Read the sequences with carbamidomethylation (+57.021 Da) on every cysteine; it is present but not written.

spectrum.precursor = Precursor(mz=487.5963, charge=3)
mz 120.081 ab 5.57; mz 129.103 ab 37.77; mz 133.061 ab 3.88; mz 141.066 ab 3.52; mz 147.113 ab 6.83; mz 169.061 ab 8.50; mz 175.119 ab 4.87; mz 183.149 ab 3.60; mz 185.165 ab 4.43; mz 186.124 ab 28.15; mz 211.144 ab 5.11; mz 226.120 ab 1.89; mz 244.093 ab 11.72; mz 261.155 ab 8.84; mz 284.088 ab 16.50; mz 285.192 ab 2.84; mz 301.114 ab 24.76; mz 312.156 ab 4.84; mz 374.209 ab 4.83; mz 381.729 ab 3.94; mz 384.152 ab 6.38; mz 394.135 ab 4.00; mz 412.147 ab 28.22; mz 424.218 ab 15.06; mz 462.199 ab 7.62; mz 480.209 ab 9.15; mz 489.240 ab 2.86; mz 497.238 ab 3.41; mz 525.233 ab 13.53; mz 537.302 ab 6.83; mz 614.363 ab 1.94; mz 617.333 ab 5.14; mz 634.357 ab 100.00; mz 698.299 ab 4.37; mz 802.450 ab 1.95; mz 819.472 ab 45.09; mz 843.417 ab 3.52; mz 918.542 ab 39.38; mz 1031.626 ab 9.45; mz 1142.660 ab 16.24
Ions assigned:
| m/z | ion |
|---|---|
| 147.11 | y1 +K |
| 261.16 | y2 +N |
| 424.22 | y3 +Y |
| 537.30 | y4 +L |
| 634.36 | y5 +P |
| 381.73 | y6²⁺ +K |
| 819.47 | y7 +G |
| 918.54 | y8 +V |
| 1031.63 | y9 +L |
| 129.10 | y1-H2O |
| 617.33 | y5-NH3 |
| 802.45 | y7-NH3 |
| 1142.66 | y10-NH3 |
| 169.06 | b2-H2O |
| 284.09 | b3-H2O |
| 412.15 | b4-H2O |
| 525.23 | b5-H2O |
| 183.15 | int PL-CO |
| 186.12 | int GK |
| 211.14 | int PL |
| 244.09 | int DQ |
| 285.19 | int VGK |
| 301.11 | int GDQ |
| 374.21 | int PLY |
First choice: EGDQLVGKPLYNK - confident, 99%
Modifications: none | Chemical formula: C65H105N17O21 | Calculated monoisotopic mass: 1459.7671 Da | Cleavages seen: 9 of 12 | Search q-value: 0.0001 | Observed mass: 1459.767 Da | Order taken from the database: E1-Q4

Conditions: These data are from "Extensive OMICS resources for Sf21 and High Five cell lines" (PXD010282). Organisms in this study: Spodoptera frugiperda and Trichoplusia ni. The sample: strain: High Five; material: cells; extract: tryptic peptides, high pH reversed-phase prefractionated; method: MaxQuant Andromeda peak list, HCD FTMS. The proteins were cleaved with trypsin. Where isotope peaks gave a fragment's charge, it was converted to its singly charged m/z.